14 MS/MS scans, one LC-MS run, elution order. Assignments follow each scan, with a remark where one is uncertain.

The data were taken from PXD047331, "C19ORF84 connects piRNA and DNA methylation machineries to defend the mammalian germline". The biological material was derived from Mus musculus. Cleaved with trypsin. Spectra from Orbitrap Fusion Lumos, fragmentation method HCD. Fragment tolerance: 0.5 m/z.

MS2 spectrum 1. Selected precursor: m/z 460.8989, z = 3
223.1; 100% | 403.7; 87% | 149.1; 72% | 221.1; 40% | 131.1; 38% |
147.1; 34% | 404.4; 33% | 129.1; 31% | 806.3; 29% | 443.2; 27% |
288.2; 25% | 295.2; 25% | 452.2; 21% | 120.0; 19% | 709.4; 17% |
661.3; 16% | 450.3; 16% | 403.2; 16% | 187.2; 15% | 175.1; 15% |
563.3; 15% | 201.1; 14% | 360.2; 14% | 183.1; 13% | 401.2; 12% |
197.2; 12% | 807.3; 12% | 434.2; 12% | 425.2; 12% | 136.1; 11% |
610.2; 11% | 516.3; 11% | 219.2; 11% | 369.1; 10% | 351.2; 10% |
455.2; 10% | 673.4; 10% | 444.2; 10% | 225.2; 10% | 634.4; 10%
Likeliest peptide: AEKDC[+57.0215]DVLVGFK
Reliability: confident
Explained intensity: 30%
From protein: Serine incorporator 3 (Serinc3, Q9QZI9)
Peak annotations: 120.0 is Imm-F, 129.1 is y1-H2O+, 147.1 is y1+, 183.1 is b2-H2O+, 201.1 is b2+, 223.1 is b4++, 351.2 is y3+, 360.2 is b6++, 450.3 is y4+, 455.2 is prec-H2O+++, 563.3 is y5+

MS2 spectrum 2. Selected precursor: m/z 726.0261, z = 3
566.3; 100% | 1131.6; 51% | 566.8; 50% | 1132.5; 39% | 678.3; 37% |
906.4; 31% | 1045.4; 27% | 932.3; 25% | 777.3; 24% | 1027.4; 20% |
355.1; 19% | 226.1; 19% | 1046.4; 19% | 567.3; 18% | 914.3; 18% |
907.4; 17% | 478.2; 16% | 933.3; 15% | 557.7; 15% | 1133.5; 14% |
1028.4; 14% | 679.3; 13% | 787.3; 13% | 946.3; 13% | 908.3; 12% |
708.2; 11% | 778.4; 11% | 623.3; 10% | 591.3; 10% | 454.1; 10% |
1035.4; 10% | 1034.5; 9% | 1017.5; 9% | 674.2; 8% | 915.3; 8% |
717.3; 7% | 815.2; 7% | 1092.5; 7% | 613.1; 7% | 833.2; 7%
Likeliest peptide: EEKEDDSVLPQEVSITTTR
Reliability: confident
Explained intensity: 71%
Peak annotations: 478.2 is y4+, 557.7 is y10-NH3++ or y10-H2O++, 566.3 is y10++, 591.3 is y5+, 613.1 is b5-H2O+, 623.3 is y11++, 678.3 is y6+, 679.3 is y6+ M+1, 777.3 is y7+, 778.4 is y7+ M+1, 815.2 is b7-H2O+, 833.2 is b7+, 906.4 is y8+, 907.4 is y8+ M+1, 914.3 is b8-H2O+, 932.3 is b8+, 933.3 is b8+ M+1, 1017.5 is y9-NH3+, 1027.4 is b9-H2O+, 1028.4 is b9-H2O+ M+1, 1034.5 is y9+, 1045.4 is b9+, 1046.4 is b9+ M+1, 1131.6 is y10+, 1132.5 is y10+ M+1

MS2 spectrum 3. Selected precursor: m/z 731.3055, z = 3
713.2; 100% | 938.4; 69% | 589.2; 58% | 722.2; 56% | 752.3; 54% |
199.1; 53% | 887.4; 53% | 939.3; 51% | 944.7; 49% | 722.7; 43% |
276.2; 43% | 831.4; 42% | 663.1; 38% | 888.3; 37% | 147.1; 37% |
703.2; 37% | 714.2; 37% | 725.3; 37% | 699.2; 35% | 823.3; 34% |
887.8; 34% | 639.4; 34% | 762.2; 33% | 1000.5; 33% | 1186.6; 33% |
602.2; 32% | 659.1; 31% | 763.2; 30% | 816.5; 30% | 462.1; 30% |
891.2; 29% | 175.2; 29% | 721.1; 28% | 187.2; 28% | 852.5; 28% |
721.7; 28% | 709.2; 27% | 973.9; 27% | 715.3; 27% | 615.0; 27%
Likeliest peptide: C[+57.0215]EEEDVEM[+15.9949]SEDAYTVLTR
Reliability: confident
Explained intensity: 40%
From protein: RuvB-like 2 (Ruvbl2, Q9WTM5)
Peak annotations: 175.2 is y1+, 276.2 is y2+, 589.2 is y5+, 663.1 is b5+, 721.1 is b12++, 725.3 is prec-H2O+++, 752.3 is y6+, 762.2 is b6+, 823.3 is y7+ or y14++, 852.5 is b14++, 887.4 is y15++, 891.2 is b7+, 938.4 is y8+, 939.3 is y8+ M+1, 1000.5 is b17-H2O++

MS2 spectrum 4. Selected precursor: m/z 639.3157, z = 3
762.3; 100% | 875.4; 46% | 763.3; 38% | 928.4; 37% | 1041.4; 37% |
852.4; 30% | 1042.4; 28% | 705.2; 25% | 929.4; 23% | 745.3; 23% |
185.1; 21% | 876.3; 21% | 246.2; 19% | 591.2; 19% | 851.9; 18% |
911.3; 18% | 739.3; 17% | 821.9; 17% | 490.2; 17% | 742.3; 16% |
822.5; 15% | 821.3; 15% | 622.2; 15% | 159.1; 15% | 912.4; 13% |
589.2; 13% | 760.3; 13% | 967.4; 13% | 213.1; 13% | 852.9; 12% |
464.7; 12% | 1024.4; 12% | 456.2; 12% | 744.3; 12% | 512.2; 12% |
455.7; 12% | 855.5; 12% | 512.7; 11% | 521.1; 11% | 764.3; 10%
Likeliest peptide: QYAHLEWLLGNTEDAR
Reliability: confident
Explained intensity: 64%
From protein: Nuclear exosome regulator NRDE2 (Nrde2, Q80XC6)
Peak annotations: 159.1 is Imm-W, 246.2 is y2+, 464.7 is b7++, 490.2 is y4+, 512.2 is b8-H2O++, 521.1 is b8++, 591.2 is y5+, 705.2 is y6+, 742.3 is b6+, 744.3 is y7-H2O+, 745.3 is y7-NH3+, 762.3 is y7+, 763.3 is y7+ M+1, 875.4 is y8+, 876.3 is y8+ M+1, 911.3 is b7-NH3+, 928.4 is b7+, 929.4 is b7+ M+1, 1041.4 is b8+, 1042.4 is b8+ M+1

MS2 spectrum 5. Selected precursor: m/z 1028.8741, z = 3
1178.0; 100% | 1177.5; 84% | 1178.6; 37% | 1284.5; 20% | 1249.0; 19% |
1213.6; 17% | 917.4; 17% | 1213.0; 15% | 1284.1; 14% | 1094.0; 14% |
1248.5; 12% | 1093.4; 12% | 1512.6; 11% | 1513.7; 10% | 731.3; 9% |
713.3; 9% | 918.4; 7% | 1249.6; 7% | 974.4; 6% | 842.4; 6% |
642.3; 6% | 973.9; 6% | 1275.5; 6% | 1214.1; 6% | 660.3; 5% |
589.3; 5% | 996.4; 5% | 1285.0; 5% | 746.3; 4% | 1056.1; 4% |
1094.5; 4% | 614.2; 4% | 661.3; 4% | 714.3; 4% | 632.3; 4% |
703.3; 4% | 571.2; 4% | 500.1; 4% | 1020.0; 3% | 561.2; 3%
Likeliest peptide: GVFTLAAAPAPAAPSLHPATTPGLEPSSAAASR
Reliability: probable
Explained intensity: 50%
From protein: Zinc finger protein ZXDC (Zxdc, Q8C8V1)
Peak annotations: 500.1 is b5-H2O+, 571.2 is b6-H2O+, 589.3 is b6+, 642.3 is b7-H2O+, 660.3 is b7+, 703.3 is a8+, 713.3 is b8-H2O+, 714.3 is b8-H2O+ M+1, 731.3 is b8+, 746.3 is y8+, 973.9 is y20++, 996.4 is b11+, 1094.0 is y23++, 1178.0 is y25++, 1213.6 is y26++, 1249.0 is y27++, 1284.5 is y28++, 1512.6 is y16+, 1513.7 is y16+ M+1

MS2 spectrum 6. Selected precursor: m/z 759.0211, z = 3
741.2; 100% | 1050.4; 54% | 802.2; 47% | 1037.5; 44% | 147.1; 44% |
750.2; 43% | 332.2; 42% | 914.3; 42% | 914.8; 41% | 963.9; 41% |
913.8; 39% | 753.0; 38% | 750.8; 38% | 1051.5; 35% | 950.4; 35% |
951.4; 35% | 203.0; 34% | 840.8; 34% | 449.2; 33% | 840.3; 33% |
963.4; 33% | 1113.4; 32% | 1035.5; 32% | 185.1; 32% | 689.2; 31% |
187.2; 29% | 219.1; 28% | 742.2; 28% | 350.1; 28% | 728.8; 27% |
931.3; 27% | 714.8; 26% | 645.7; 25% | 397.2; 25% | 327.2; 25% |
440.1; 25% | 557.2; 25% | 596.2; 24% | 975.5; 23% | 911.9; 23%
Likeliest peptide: DSFVM[+15.9949]SDGKEITFLEYYSK
Reliability: confident
Explained intensity: 41%
From protein: Piwi-like protein 2 (Piwil2, Q8CDG1)
Peak annotations: 147.1 is y1+, 203.0 is b2+, 350.1 is b3+, 397.2 is y3+, 449.2 is b4+, 557.2 is b10++, 596.2 is b5+, 689.2 is y5+, 753.0 is prec-H2O+++, 802.2 is y6+, 840.8 is y14++, 914.3 is y15++, 963.9 is y16++, 1037.5 is y17++, 1050.4 is y8+, 1051.5 is y8+ M+1

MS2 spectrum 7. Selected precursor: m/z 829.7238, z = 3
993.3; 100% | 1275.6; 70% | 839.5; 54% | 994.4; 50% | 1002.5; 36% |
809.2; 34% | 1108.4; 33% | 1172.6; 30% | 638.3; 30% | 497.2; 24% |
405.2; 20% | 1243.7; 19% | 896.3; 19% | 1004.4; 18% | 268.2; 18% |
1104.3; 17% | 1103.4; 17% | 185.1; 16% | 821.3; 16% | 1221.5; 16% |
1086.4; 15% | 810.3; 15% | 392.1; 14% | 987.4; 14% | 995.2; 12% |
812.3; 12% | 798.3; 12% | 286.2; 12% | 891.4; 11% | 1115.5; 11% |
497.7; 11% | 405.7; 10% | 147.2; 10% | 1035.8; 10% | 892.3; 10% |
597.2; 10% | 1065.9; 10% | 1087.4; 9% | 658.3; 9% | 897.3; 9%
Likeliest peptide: FNSPTTQDLVYIDPSPDYC[+57.0215]VR
Reliability: probable
Explained intensity: 48%
From protein: Protein Wnt-5a (Wnt5a, P22725)
Peak annotations: 405.2 is y6++, 497.2 is y8++, 597.2 is y4+, 809.2 is y6+, 810.3 is y6+ M+1, 891.4 is b8+, 896.3 is y7+, 897.3 is y7+ M+1, 987.4 is b9-NH3+, 993.3 is y8+, 994.4 is y8+ M+1, 1004.4 is b9+, 1086.4 is b10-NH3+, 1087.4 is b10-NH3+ M+1, 1103.4 is b10+, 1108.4 is y9+, 1221.5 is y10+

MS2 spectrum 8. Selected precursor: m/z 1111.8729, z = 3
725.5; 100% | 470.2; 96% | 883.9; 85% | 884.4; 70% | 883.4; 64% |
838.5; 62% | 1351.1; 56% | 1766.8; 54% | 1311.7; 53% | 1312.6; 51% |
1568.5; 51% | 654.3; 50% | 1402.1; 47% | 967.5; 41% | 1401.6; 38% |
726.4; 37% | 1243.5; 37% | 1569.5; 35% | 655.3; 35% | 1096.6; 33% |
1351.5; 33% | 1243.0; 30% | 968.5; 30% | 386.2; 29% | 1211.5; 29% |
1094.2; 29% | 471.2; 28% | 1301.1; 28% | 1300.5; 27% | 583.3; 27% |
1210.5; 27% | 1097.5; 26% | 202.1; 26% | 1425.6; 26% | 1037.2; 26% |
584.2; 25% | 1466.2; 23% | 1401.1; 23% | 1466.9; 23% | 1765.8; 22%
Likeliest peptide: NSTTETTDGEDSSKDPPFLTNEELAALPVVR
Reliability: confident
Explained intensity: 67%
From protein: Tyrosine-protein phosphatase non-receptor type 13 (Ptpn13, Q64512)
Peak annotations: 202.1 is b2+, 386.2 is b4-H2O+, 470.2 is y4+, 471.2 is y4+ M+1, 583.3 is y5+, 654.3 is y6+, 725.5 is y7+, 726.4 is y7+ M+1, 838.5 is y8+, 883.9 is y16++, 967.5 is y9+, 968.5 is y9+ M+1, 1096.6 is y10+, 1097.5 is y10+ M+1, 1210.5 is y11+, 1243.0 is y23++, 1300.5 is y24++, 1311.7 is y12+, 1312.6 is y12+ M+1, 1351.1 is y25++, 1401.6 is y26++, 1425.6 is a14+, 1568.5 is b15+, 1569.5 is b15+ M+1, 1765.8 is y16+

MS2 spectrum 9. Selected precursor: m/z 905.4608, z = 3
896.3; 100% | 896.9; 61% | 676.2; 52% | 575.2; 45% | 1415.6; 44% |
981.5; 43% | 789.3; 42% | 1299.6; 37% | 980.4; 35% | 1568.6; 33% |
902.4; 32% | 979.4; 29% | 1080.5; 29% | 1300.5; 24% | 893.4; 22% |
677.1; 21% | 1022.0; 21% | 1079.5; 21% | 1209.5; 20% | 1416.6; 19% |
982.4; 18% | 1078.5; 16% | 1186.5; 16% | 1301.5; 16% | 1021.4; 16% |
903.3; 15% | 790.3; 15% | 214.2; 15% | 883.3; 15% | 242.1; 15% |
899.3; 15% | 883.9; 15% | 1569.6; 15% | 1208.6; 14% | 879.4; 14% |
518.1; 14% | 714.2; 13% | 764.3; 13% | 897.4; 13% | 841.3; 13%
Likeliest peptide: GHTLGVSQVC[+57.0215]FLPESSLLLTGGNDGR
Reliability: probable
Explained intensity: 44%
From protein: WD repeat-containing protein 53 (Wdr53, Q9DB94)
Peak annotations: 214.2 is y2-H2O+, 518.1 is y5+, 575.2 is y6+, 676.2 is y7+, 677.1 is y7+ M+1, 789.3 is y8+, 790.3 is y8+ M+1, 841.3 is b16-H2O++, 879.4 is b9+, 899.3 is prec-H2O+++, 902.4 is y9+, 903.3 is y9+ M+1, 1021.4 is b10-H2O+, 1186.5 is b11+, 1299.6 is b12+, 1300.5 is b12+ M+1, 1415.6 is y14+, 1416.6 is y14+ M+1

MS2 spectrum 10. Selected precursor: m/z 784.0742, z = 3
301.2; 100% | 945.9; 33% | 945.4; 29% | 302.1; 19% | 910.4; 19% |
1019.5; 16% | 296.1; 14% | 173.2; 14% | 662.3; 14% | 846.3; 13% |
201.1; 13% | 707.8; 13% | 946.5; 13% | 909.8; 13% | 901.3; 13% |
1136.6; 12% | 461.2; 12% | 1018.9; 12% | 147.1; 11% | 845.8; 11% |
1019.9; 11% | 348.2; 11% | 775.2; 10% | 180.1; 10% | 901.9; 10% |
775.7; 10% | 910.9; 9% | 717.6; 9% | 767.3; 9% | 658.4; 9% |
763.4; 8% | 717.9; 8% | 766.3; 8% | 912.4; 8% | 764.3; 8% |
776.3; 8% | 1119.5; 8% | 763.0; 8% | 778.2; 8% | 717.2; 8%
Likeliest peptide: LSIM[+15.9949]AQYLC[+57.0215]NVEHLFTIPGK
Reliability: probable
Explained intensity: 50%
From protein: Dimethyladenosine transferase 1, mitochondrial (Tfb1m, Q8JZM0)
Peak annotations: 147.1 is y1+, 173.2 is a2+, 201.1 is b2+, 296.1 is b3-H2O+, 301.2 is y3+, 461.2 is b4+, 662.3 is y6+, 707.8 is y12++, 717.6 is y18+++, 778.2 is prec-H2O+++, 846.3 is y14++, 912.4 is y8+, 945.9 is y16++, 1019.5 is y17++, 1119.5 is y19++

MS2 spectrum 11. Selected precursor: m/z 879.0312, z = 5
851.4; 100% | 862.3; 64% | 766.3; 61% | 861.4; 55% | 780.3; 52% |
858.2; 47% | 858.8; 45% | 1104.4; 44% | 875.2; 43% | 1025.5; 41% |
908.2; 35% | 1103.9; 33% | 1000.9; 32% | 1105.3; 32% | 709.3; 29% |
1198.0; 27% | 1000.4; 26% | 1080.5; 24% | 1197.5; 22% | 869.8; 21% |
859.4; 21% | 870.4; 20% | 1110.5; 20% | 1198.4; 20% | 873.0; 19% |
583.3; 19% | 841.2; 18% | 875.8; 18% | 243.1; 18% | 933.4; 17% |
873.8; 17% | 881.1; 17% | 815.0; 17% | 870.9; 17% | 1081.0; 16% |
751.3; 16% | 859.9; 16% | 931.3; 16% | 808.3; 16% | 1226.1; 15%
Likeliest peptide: FEESKEVAETSM[+15.9949]HNLLETDIEQVSQLSALVDAQLDYHR
Reliability: possible
Peak annotations: 815.0 is y14++, 858.8 is y15++, 875.2 is b15++, 908.2 is y16++, 931.3 is b16++, 1000.4 is y8-NH3+, 1104.4 is b19++

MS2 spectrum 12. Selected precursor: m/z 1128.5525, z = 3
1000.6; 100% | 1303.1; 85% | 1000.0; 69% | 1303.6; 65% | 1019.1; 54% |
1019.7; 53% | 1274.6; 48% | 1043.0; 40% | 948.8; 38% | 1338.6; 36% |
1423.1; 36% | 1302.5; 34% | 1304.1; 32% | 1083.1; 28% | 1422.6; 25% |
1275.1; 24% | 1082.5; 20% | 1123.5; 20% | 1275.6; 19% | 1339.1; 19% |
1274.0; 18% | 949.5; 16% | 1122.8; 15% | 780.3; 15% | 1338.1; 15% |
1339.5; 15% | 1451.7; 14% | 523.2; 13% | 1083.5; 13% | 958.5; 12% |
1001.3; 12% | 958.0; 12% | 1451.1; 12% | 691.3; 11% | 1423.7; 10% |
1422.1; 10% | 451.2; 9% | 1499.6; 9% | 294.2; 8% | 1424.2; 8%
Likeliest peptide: EEAGPGPAAGPGTQPGLYSYIRDDLFTSEIFK
Reliability: probable
Explained intensity: 42%
From protein: tRNA (uracil-5-)-methyltransferase homolog A (Trmt2a, Q8BNV1)
Peak annotations: 294.2 is y2+, 523.2 is b6-H2O+, 691.3 is b8-H2O+, 780.3 is b9+, 948.8 is y26+++ or y15++, 1000.0 is y28+++, 1019.1 is y29+++, 1082.5 is y18++ or y9-NH3+, 1122.8 is prec-H2O+++, 1274.6 is y22++, 1303.1 is y23++, 1338.6 is y24++, 1422.6 is y26++, 1451.1 is y27++, 1499.6 is y28++

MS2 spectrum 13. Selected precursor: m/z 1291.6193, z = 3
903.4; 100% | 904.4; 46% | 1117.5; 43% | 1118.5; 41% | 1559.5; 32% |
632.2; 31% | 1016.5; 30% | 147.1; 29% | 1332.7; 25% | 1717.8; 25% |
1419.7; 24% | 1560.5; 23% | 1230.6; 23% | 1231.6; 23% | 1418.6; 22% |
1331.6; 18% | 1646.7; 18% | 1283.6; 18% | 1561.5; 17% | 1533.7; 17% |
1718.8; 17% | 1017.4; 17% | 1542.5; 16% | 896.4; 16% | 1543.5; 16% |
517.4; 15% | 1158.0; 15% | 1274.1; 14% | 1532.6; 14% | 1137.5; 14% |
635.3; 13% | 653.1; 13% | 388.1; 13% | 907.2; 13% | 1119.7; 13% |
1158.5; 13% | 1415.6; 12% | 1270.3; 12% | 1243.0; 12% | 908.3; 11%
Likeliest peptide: EVNYM[+15.9949]C[+57.0215]PLNSDGYPDSLALANNSTLTIGTIDEIQK
Reliability: probable
Explained intensity: 71%
From protein: DNA damage-binding protein 1 (Ddb1, Q3U1J4)
Peak annotations: 147.1 is y1+, 388.1 is y3+, 517.4 is y4+, 632.2 is y5+, 653.1 is b5+, 903.4 is y8+, 904.4 is y8+ M+1, 1016.5 is y9+, 1017.4 is y9+ M+1, 1117.5 is y10+, 1137.5 is b9+, 1158.0 is y22++, 1230.6 is y11+, 1331.6 is y12+, 1418.6 is y13+, 1419.7 is y13+ M+1, 1532.6 is y14+, 1533.7 is y14+ M+1, 1542.5 is b13-NH3+, 1543.5 is b13-NH3+ M+1, 1559.5 is b13+, 1560.5 is b13+ M+1, 1646.7 is y15+, 1717.8 is y16+, 1718.8 is y16+ M+1

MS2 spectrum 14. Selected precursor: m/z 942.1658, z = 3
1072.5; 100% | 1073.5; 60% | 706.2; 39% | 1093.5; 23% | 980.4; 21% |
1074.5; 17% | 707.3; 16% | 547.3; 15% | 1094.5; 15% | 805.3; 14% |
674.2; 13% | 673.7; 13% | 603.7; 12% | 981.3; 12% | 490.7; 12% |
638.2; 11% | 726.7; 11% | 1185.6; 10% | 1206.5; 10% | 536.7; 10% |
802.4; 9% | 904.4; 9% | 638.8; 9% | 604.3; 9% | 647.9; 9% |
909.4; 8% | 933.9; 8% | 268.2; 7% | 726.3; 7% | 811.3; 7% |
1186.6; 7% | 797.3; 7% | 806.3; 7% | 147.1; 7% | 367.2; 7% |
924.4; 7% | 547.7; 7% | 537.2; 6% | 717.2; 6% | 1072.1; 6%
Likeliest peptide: THLSEEVLALLSASSTLPAVVPAGC[+57.0215]SSK
Reliability: probable
Explained intensity: 74%
From protein: Pogo transposable element with ZNF domain (Pogz, Q8BZH4)
Peak annotations: 147.1 is y1+, 490.7 is b9++, 536.7 is y11++, 547.3 is b10++, 603.7 is b11++, 706.2 is y7+, 707.3 is y7+ M+1, 717.2 is b14-H2O++, 726.7 is b14++, 805.3 is y8+, 806.3 is y8+ M+1, 811.3 is b16-H2O++, 904.4 is y9+, 909.4 is b8+, 980.4 is b9+, 981.3 is b9+ M+1, 1072.5 is y11+, 1073.5 is y11+ M+1, 1093.5 is b10+, 1094.5 is b10+ M+1, 1185.6 is y12+, 1186.6 is y12+ M+1, 1206.5 is b11+